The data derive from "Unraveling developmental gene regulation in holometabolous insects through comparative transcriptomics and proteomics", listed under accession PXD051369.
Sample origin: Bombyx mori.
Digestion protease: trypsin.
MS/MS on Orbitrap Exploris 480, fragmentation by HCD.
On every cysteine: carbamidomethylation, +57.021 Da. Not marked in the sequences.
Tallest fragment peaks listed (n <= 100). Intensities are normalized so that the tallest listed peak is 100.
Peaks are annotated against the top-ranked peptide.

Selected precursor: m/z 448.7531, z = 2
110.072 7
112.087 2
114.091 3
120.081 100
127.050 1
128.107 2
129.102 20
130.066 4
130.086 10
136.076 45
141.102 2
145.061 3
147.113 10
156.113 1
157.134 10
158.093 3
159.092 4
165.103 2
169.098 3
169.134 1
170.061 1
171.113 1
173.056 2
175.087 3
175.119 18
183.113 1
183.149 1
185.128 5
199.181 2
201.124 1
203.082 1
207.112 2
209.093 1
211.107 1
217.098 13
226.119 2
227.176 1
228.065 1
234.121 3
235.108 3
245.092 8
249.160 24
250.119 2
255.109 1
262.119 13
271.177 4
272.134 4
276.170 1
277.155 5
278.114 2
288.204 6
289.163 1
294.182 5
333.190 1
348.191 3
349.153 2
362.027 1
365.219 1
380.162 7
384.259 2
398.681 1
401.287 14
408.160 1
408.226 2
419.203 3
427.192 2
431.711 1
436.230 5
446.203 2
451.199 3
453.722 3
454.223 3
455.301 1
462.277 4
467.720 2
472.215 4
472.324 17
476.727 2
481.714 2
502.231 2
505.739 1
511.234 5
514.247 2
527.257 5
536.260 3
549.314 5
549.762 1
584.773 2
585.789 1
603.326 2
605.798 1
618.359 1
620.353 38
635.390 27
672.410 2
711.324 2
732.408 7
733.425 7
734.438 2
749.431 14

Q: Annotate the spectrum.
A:
175.119  y1+ +R
288.204  y2+ +L
401.287  y3+ +I
472.324  y4+ +A
635.390  y5+ +Y
749.431  y6+ +N
262.119  b2+ +FN
158.093  y1-NH3+
271.177  y2-NH3+
384.259  y3-NH3+
455.301  y4-NH3+
618.359  y5-NH3+
732.408  y6-NH3+
245.092  b2-NH3+
408.160  b3-NH3+
234.121  a2+
157.134  int AI-CO
185.128  int AI
199.181  int IL-CO
207.112  int YA-CO
227.176  int IL
235.108  int YA
250.119  int NY-CO
278.114  int NY
348.191  int YAI
349.153  int NYA
112.087  imm(R-NH3)
120.081  imm(F)
136.076  imm(Y)

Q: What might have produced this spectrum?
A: {"FNYAILR": 0.99}

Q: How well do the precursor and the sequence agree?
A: Calculated m/z 448.7531 implies an error of +0.1 ppm.

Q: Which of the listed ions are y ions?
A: y1, y2, y3, y4, y5 and y6.